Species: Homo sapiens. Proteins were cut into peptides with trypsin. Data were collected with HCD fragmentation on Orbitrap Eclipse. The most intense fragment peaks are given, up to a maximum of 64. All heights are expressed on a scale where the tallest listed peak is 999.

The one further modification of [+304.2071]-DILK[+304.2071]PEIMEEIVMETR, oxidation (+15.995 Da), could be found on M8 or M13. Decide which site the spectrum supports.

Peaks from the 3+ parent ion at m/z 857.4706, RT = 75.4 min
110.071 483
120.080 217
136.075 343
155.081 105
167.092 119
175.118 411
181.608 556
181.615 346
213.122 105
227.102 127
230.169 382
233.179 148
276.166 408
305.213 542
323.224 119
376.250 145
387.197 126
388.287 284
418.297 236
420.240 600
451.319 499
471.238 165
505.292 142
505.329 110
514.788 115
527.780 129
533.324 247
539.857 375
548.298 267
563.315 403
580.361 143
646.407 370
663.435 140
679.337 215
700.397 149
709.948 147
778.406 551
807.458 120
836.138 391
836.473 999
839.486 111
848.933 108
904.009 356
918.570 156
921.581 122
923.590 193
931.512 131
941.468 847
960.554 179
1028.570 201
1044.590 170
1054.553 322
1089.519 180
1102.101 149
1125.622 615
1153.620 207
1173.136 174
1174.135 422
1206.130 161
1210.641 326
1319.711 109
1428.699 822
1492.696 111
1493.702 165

Modified at M13: [+304.2071]-DILK[+304.2071]PEIMEEIVM[+15.9949]ETR. The fragment evidence, b9^2+ at 839.486, b10^2+ at 904.009 and b11^2+ at 960.554, agrees with M13 but not with M8.

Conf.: 0.98
Fragment assignments:
* 175.118 = y1
* 276.166 = y2
* 1492.696 = y12
* 420.240 = b1
* 533.324 = b2
* 646.407 = b3
* 539.857 = b4^2+
* 839.486 = b9^2+
* 904.009 = b10^2+
* 960.554 = b11^2+
* 387.197 = y3-H2O
* 700.397 = y6-CH4SO
* 1089.519 = y9-CH4SO
* 1428.699 = y12-CH4SO
* 505.329 = a2
* 836.138 = precursor-CH4SO^3+
* 305.213 = cleaved tag
* 836.473 = precursor-CH4SO^3+ iso1
* 1493.702 = y12 iso1